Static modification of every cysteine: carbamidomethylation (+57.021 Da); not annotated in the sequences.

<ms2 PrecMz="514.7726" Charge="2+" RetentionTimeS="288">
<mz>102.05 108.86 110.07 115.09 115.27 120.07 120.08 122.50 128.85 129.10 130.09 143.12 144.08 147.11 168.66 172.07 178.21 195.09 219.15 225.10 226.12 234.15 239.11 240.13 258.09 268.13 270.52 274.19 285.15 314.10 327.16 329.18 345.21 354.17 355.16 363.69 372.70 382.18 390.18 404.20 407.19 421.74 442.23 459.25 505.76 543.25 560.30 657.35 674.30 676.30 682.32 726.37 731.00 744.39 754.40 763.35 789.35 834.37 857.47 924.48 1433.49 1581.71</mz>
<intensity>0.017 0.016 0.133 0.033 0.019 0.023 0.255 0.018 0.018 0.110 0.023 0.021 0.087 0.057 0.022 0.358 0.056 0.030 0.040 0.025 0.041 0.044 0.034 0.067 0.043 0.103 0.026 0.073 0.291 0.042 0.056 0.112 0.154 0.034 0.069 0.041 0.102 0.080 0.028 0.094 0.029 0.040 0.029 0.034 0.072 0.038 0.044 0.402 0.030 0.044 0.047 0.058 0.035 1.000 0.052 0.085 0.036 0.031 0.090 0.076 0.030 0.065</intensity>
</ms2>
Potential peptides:
#1 NGISPTNPTK | low
#2 NGLSPTNPTK | low
Observed mass: 1027.531 Da
Peak labels for the leading candidate: y1-18 (129.10) | y1-17 (130.09) | a2 (144.08) | y1 (147.11) | b2 (172.07) | b3-17 (268.13) | b3 (285.15) | y6^2 (329.18) | y3 (345.21) | b4-18 (354.17) | b4-17 (355.16) | y7-18^2 (363.69) | y7^2 (372.70) | y4-17 (442.23) | y4 (459.25) | precursor-18^2 (505.76) | y5 (560.30) | y6 (657.35) | y7-18 (726.37) | y7 (744.39) | y8 (857.47)

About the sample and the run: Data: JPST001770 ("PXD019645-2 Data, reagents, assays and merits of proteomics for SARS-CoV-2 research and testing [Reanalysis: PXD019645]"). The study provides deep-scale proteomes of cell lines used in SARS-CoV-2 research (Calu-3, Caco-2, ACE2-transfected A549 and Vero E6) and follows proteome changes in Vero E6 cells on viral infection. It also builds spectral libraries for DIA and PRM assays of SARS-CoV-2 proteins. Enzyme: trypsin. The peptides were measured on Orbitrap Fusion Lumos.